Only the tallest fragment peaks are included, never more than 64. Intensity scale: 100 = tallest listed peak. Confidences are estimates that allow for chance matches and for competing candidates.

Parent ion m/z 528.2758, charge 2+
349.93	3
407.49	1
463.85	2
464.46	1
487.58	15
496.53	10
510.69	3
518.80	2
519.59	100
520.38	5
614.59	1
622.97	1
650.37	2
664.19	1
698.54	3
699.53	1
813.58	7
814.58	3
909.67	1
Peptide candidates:
1. EIDYM[Oxidation]LKK, almost certain, 99%
PTMs: oxidation on M5
Monoisotopic mass: 1054.5369 Da
Error: +0.2 ppm
Explained intensity: 72%
Measured neutral mass: 1054.537 Da
Annotation:
519.59  p-H2O++
813.58  y(6)
814.58  y(6) isotope
349.93  y(5)++
698.54  y(5)
699.53  y(5) isotope

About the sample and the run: Sample source (organism): Selaginella moellendorffii. Sample details: run type: fraction series; material: green tissue; extract: native protein extract, size exclusion chromatography; fraction: SEC fraction 05. Enzyme used for proteolysis: trypsin. Acquired on Orbitrap Fusion Lumos. Fragment tolerance: 0.5 m/z.